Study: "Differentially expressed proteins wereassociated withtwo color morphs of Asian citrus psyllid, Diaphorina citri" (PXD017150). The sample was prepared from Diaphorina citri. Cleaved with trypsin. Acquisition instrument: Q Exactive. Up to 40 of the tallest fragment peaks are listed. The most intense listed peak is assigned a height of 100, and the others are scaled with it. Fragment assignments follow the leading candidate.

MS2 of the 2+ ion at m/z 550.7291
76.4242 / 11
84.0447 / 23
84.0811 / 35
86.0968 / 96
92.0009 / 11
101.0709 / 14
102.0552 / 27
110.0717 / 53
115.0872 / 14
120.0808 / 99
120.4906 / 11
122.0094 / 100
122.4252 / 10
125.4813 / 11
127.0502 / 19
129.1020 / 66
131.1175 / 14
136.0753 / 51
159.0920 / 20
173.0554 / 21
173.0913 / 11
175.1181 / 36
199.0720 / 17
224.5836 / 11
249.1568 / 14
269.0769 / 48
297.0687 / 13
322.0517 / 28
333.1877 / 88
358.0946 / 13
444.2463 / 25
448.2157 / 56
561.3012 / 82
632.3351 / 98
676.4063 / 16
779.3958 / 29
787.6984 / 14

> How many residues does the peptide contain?
10 residues long.

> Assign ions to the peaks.
175.1181: y1 +R
333.1877: y3 +TG
448.2157: y4 +D
561.3012: y5 +L
632.3351: y6 +A
779.3958: y7 +F
173.0554: b2 +GD
322.0517: b3 +C(mmts)
86.0968: immonium L/I
120.0808: immonium F

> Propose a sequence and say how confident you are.
GDC(mmts)FALDTGR
Confidence in the match: 99%